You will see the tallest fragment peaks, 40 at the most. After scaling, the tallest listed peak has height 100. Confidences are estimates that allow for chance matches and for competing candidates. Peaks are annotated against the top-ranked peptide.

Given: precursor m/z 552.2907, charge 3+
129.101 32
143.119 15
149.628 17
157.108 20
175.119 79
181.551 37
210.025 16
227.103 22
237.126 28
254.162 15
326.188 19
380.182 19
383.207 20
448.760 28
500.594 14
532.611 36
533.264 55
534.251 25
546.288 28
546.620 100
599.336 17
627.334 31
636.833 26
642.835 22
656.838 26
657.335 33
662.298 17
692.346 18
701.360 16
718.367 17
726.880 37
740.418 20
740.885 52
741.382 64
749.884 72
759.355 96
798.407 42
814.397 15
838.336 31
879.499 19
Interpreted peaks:
mz,ion
175.12,y1
533.26,y5
662.30,y6
759.36,y7
380.18,y7(2+)
636.83,y11(2+)
701.36,y12(2+)
749.88,y13(2+)
254.16,b2
383.21,b3
627.33,b5
740.42,b6
448.76,b7(2+)
656.84,b11(2+)
740.89,b13(2+)
157.11,y1-H2O
326.19,y3-NH3
692.35,y12-H2O(2+)
741.38,y13-NH3(2+)
879.50,b7-NH3
599.34,a5
546.29,parent-H2O(3+)
546.62,parent-NH3(3+)
227.10,PE internal
657.34,b11(2+) M+1
Putative peptide: RPEMLLRPESCPAR, 99%
Modified residues: none
Elemental formula: C69H119N23O20S2
Matched intensity: 70%
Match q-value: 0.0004
Measured neutral mass: 1653.850 Da

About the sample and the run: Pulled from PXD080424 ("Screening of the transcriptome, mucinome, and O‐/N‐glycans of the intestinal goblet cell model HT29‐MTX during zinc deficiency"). Source species: Homo sapiens. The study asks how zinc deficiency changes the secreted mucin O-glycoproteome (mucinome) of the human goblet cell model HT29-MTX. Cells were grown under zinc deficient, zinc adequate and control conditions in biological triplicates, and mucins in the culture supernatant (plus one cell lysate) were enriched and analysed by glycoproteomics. The enzyme used for digestion was trypsin. MS instrument: Orbitrap Eclipse | fragmentation: HCD.